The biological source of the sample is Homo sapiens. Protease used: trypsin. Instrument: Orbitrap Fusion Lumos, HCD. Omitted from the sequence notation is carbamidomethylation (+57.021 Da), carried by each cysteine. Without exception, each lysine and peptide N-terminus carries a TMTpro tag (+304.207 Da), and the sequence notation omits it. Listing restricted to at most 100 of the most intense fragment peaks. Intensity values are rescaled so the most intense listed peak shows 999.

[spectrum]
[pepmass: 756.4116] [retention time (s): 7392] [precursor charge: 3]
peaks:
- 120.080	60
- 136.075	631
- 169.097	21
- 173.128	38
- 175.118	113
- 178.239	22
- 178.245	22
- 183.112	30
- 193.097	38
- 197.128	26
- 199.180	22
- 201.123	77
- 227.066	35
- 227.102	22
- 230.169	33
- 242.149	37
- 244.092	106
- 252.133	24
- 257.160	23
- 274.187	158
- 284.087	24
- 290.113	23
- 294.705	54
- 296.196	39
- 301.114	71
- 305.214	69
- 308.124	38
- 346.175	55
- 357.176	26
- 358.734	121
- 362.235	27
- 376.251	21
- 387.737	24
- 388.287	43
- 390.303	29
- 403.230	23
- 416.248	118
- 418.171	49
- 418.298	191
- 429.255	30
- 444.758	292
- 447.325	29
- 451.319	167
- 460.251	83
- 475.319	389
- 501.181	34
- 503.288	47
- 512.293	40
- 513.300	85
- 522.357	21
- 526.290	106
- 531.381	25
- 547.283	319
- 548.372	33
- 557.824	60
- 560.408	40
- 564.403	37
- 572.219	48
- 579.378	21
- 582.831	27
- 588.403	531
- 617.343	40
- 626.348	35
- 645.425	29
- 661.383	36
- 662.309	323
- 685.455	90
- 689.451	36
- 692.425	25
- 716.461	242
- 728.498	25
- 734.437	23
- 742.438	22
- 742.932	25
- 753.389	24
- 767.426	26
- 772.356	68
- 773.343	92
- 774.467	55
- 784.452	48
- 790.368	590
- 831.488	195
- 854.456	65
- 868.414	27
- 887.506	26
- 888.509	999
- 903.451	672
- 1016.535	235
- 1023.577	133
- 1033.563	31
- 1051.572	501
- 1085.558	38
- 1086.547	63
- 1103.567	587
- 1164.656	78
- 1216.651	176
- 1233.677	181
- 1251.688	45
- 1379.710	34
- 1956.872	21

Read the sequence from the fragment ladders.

With a charge of 3+, the precursor at m/z 756.4116 amounts to 2266.213 Da as a neutral molecule.

From a start of water plus a proton (19.018), the y ions read from the C-terminal end:
y1 175.118: +156.100 = R
y2 274.187: +99.069 = V
y3 403.230: +129.043 = E
y4 460.251: +57.021 = G
y5 547.283: +87.032 = S
y6 662.309: +115.026 = D
y7 790.368: +128.059 = Q
y8 903.451: +113.083 = L/I
y9 1016.535: +113.084 = L/I
y10 1103.567: +87.032 = S
y11 1216.651: +113.084 = L/I
y12 1379.710: +163.059 = Y
End of the y ladder to MH+: 887.51 = a stretch of undetermined residues

The b series goes from the N-terminus, and its starting value is a proton (1.007):
b1 418.298: +417.291 = L/I with the terminal +304.21
b2 475.319: +57.021 = G
b3 588.403: +113.084 = L/I
b4 716.461: +128.058 = Q
b5 831.488: +115.027 = D
b6 888.509: +57.021 = G
b7 1051.572: +163.063 = Y
b8 1164.656: +113.084 = L/I
b9 1251.688: +87.032 = S

The peptide matched here is IGIQDGYLSLLQDSGEVR; its mass is calculated as 2266.213 Da. These steps cannot tell L from I.

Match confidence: 99%
Fragment annotation: {"136.075": "imm. Y", "173.128": "int LS-CO", "175.118": "y1", "183.112": "int LS-H2O", "201.123": "int LS", "242.149": "int IQ", "244.092": "int QD", "257.160": "y2-NH3", "274.187": "y2", "301.114": "int QDG", "305.214": "tag ion", "357.176": "int IQD", "390.303": "a1", "403.230": "y3", "418.298": "b1", "447.325": "a2", "460.251": "y4", "475.319": "b2", "547.283": "y5", "560.408": "a3", "588.403": "b3", "662.309": "y6", "716.461": "b4", "772.356": "y7-H2O", "773.343": "y7-NH3", "790.368": "y7", "831.488": "b5", "888.509": "b6", "903.451": "y8", "1016.535": "y9", "1023.577": "a7", "1033.563": "b7-H2O", "1051.572": "b7", "1085.558": "y10-H2O", "1086.547": "y10-NH3", "1103.567": "y10", "1164.656": "b8", "1216.651": "y11", "1233.677": "b9-H2O", "1251.688": "b9", "1379.710": "y12"}